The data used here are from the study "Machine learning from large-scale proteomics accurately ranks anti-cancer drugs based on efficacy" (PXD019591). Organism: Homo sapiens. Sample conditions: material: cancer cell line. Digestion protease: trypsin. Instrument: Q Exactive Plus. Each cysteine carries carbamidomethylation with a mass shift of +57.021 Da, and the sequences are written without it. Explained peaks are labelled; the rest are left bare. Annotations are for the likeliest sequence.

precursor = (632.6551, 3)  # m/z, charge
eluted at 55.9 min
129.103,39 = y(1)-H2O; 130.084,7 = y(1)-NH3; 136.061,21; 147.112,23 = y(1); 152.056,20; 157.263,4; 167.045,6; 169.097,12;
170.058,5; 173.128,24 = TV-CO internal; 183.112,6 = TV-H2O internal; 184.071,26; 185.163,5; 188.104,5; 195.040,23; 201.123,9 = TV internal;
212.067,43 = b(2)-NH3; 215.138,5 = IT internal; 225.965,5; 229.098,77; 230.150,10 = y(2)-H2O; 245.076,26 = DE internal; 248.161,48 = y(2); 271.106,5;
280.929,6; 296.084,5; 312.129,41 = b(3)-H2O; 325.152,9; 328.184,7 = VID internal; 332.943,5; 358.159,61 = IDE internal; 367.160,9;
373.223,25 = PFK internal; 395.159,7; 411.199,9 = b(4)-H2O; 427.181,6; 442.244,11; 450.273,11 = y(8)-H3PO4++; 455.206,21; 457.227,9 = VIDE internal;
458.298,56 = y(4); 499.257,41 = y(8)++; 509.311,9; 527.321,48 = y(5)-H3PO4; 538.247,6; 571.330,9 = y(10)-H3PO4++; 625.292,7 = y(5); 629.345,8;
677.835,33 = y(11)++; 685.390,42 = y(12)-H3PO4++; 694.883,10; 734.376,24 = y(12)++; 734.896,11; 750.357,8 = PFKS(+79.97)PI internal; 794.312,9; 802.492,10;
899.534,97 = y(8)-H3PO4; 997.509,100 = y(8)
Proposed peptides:
1. NNTVIDELPFKS(+79.97)PITK 0.99
Modified residues: phosphorylation on S12
Intensity explained: 71%
Bond coverage: 7 of 15
Protein: GRB2-associated-binding protein 2 (GAB2, Q9UQC2)
Residues: 532-547
Observed mass: 1894.943 Da
Order not shown by the fragments: N1-V4, D6-L8, P9-K11, P13-I14